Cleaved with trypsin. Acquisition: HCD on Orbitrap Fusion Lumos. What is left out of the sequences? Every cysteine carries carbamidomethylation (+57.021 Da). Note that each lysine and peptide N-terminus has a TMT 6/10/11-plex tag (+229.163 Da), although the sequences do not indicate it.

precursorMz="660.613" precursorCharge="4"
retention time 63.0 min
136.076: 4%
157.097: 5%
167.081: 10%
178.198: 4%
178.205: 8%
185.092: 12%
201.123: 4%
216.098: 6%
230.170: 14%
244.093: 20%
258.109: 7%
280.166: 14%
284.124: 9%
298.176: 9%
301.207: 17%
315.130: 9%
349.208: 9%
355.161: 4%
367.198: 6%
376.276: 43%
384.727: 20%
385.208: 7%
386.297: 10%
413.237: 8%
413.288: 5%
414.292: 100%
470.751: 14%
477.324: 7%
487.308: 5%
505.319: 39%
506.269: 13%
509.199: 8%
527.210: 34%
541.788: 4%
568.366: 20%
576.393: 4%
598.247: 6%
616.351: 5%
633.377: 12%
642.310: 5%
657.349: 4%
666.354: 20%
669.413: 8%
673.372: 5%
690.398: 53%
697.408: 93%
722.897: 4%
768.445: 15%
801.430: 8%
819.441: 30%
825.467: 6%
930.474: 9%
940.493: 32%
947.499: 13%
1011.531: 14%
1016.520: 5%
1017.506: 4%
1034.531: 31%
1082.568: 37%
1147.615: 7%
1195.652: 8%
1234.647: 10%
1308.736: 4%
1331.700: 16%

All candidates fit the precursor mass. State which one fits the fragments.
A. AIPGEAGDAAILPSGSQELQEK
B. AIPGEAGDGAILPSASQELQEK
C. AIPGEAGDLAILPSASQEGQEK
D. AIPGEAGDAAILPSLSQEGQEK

Answer: D

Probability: 99%
Peaks accounted for:
- 376.276: y1+
- 505.319: y2+
- 633.377: y3+
- 690.398: y4+
- 819.441: y5+
- 947.499: y6+
- 1034.531: y7+
- 1147.615: y8+
- 1234.647: y9+
- 1331.700: y10+
- 666.354: y10++
- 722.897: y11++
- 301.207: b1+
- 414.292: b2+
- 568.366: b4+
- 697.408: b5+
- 768.445: b6+
- 825.467: b7+
- 940.493: b8+
- 1011.531: b9+
- 1082.568: b10+
- 1195.652: b11+
- 1308.736: b12+
- 487.308: y2-H2O+
- 616.351: y3-NH3+
- 673.372: y4-NH3+
- 801.430: y5-H2O+
- 930.474: y6-NH3+
- 1016.520: y7-H2O+
- 1017.506: y7-NH3+
- 657.349: y10-H2O++
- 386.297: a2+
- 669.413: a5+
- 157.097: PS-CO internal
- 167.081: PS-H2O internal
- 185.092: PS internal
- 201.123: SL internal
- 216.098: SQ internal
- 244.093: AGD internal
- 258.109: QE internal
- 280.166: LPS-H2O internal
- 284.124: PGE internal
- 298.176: LPS internal
- 315.130: QEG internal
- 355.161: PGEA internal
- 385.208: PSLS internal
- 527.210: PGEAGD internal
- 642.310: PSLSQE internal
- 230.170: tag ion